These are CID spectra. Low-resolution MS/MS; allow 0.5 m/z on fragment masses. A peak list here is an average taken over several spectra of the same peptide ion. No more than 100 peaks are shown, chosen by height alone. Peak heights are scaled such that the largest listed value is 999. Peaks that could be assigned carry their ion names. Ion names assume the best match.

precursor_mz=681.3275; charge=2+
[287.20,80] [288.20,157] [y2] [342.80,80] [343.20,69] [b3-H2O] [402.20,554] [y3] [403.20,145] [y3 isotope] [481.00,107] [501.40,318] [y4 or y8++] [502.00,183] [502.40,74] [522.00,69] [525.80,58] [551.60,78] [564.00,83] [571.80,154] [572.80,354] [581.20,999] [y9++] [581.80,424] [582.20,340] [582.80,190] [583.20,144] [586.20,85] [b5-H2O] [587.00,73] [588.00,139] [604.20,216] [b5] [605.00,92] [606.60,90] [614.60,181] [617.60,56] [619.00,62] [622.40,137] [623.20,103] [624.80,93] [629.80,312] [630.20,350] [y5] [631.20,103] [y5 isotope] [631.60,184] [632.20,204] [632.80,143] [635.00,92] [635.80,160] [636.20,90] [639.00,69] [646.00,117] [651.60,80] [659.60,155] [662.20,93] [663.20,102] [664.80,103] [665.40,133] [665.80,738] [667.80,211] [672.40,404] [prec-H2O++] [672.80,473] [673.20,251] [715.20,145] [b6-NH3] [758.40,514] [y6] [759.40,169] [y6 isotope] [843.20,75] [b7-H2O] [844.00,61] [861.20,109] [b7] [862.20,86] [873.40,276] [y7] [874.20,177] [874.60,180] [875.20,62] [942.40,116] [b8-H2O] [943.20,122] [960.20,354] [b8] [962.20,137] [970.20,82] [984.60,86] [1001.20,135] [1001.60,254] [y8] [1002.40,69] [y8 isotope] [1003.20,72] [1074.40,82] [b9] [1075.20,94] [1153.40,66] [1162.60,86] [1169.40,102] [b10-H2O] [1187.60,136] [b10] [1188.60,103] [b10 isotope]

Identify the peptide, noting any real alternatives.
VTC[Carbamidomethyl]QDQEVNIR, confident, 99%

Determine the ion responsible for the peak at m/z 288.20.
It is y2 at m/z 288.20: the last 2 residues (IR), charge 1+.